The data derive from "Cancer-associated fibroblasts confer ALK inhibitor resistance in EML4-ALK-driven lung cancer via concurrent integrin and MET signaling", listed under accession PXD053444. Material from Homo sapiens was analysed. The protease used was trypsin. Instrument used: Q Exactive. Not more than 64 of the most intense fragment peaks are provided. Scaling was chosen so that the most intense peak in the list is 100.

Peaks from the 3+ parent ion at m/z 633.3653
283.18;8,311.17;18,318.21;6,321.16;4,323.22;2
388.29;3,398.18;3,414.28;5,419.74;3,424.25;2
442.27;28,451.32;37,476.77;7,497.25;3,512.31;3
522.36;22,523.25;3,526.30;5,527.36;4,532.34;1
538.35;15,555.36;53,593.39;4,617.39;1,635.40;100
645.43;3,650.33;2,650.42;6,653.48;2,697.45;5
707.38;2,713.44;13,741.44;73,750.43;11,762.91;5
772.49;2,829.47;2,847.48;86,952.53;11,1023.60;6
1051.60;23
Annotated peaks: [(451.32, "y1"), (538.35, "y2"), (635.40, "y3"), (318.21, "y3 2+"), (750.43, "y4"), (847.48, "y5"), (424.25, "y5 2+"), (442.27, "b1"), (555.36, "b2"), (741.44, "b3"), (952.53, "b5"), (476.77, "b5 2+"), (1051.60, "b6"), (526.30, "b6 2+"), (617.39, "y3-H2O"), (829.47, "y5-H2O"), (414.28, "a1"), (527.36, "a2"), (713.44, "a3"), (1023.60, "a6"), (311.17, "internal-PNV"), (398.18, "internal-WPN"), (497.25, "internal-WPNV"), (523.25, "internal-PNVPD")]
Leading candidate: (tmtpro)-HIWPNVPDPSK(tmtpro) [0.99]
Formula: C76[13C]14H138N18[15N]4O22 | Backbone bonds with an ion: 9 of 10 | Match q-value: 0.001 | Organism: Homo sapiens | Measured neutral mass: 1897.074 Da | Residues the ladder does not order: P4-N5